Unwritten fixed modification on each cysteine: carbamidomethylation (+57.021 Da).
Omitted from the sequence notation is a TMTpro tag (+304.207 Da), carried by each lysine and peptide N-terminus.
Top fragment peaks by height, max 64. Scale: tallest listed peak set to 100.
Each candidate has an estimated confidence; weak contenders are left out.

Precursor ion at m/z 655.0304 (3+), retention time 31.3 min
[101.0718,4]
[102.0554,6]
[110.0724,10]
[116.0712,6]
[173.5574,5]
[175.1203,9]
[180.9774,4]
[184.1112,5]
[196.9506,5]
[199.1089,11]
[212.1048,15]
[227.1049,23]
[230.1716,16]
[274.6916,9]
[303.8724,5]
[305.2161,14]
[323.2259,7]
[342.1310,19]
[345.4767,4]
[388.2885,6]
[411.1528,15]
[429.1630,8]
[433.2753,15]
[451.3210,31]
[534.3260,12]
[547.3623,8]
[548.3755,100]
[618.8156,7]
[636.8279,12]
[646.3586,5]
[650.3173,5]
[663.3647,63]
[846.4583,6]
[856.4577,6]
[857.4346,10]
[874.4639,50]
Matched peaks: 101.07 is immonium Q, 102.06 is immonium E, 199.11 is int(EP-CO), 212.10 is int(PN), 227.10 is int(EP), 274.69 is y2²⁺, 305.22 is whole tag, 342.13 is int(PED), 429.16 is int(PEDS), 433.28 is b1, 451.32 is y1, 534.33 is b2, 548.38 is y2, 663.36 is b3, 856.46 is b5-H2O, 857.43 is b5-NH3, 874.46 is b5
Rank 1: QTEPNPEDSLPK
Posterior probability: 0.99
Modified residues: only the fixed ones
Monoisotopic mass: 1962.0555 Da
Precursor mass error: +7.1 ppm
Cleavages seen: 6 of 11
Measured neutral mass: 1962.069 Da

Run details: Sample species: Mus musculus. Experimental condition: material: medial prefrontal cortex. Proteolysis: trypsin. What were the spectra measured on? Orbitrap Fusion Lumos.